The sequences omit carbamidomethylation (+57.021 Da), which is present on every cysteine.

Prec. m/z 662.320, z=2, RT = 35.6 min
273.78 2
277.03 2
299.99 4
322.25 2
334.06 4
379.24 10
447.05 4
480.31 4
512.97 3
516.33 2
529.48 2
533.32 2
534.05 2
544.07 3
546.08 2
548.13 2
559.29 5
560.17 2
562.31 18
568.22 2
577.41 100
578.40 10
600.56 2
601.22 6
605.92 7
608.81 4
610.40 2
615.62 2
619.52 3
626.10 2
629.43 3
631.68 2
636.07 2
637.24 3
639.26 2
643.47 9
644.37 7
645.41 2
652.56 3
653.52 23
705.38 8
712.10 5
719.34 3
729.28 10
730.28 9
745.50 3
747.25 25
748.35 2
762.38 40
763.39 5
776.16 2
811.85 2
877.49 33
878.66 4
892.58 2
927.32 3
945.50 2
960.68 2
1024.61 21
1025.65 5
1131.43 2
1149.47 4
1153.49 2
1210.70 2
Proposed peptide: IGEFDGQPTGFR [confident]
Calculated monoisotopic mass: 1322.6255 Da | Share of listed intensity explained: 80% | Cleavages seen: 11 of 11 | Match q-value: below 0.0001 | Residues whose order the peaks leave open: none
Fragment ions:
273.78 2 none
277.03 2 none
299.99 4 b3
322.25 2 y2
334.06 4 none
379.24 10 y3
447.05 4 b4
480.31 4 y4
512.97 3 y9++
516.33 2 none
529.48 2 none
533.32 2 none
534.05 2 none
544.07 3 none
546.08 2 none
548.13 2 none
559.29 5 y5-H2O
560.17 2 y5-H2O isotope
562.31 18 b5
568.22 2 none
577.41 100 y5
578.40 10 y5 isotope
600.56 2 none
601.22 6 b6-H2O
605.92 7 y11++
608.81 4 none
610.40 2 none
615.62 2 none
619.52 3 none
626.10 2 none
629.43 3 none
631.68 2 none
636.07 2 none
637.24 3 none
639.26 2 none
643.47 9 none
644.37 7 none
645.41 2 none
652.56 3 none
653.52 23 prec-H2O++
705.38 8 y6
712.10 5 none
719.34 3 a7
729.28 10 b7-H2O
730.28 9 none
745.50 3 y7-NH3
747.25 25 b7
748.35 2 b7 isotope
762.38 40 y7
763.39 5 y7 isotope
776.16 2 none
811.85 2 none
877.49 33 y8
878.66 4 y8 isotope
892.58 2 none
927.32 3 b9-H2O
945.50 2 b9
960.68 2 none
1024.61 21 y9
1025.65 5 y9 isotope
1131.43 2 none
1149.47 4 b11
1153.49 2 y10
1210.70 2 none

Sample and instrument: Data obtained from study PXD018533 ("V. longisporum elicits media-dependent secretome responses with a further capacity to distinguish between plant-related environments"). Species: Verticillium longisporum. Experimental condition: strain: Vl43; material: culture supernatant (exoproteome); medium: simulated xylem medium; time: 4 days in test medium after 4 days pre-culture. Digestion: trypsin. Instrument used: LTQ Orbitrap Velos. Fragmentation used: CID. Fragment m/z values are accurate only to about 0.5.